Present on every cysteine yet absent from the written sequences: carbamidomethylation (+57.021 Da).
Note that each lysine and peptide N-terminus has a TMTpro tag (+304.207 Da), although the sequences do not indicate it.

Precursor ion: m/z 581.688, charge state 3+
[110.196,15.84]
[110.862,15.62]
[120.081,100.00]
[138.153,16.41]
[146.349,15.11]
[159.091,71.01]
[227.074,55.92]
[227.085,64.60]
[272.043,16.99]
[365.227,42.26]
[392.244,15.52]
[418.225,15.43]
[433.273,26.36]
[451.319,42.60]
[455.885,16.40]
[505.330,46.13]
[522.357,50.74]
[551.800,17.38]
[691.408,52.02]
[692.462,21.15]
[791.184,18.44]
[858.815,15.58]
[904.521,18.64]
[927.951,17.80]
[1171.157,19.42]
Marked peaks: 451.319: y_1 +K; 522.357: y_2 +A; 692.462: y_4 +GL; 392.244: b_1 +S; 505.330: b_2 +I; 691.408: b_3 +W; 904.521: b_5 +VN; 120.081: imm(F); 159.091: imm(W)
Proposed peptide: SIWVNFGLAK
Est. probability: 99%
Could also be: n/a
Elemental formula: C71[13C]14H133N15[15N]4O19; Matched intensity: 52%; Residues whose order the peaks leave open: V4-N5, G7-L8

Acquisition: Protease for the digest: trypsin. Data were collected on Orbitrap Exploris 480. Fragments with a clear isotope pattern were recalculated as singly charged ions.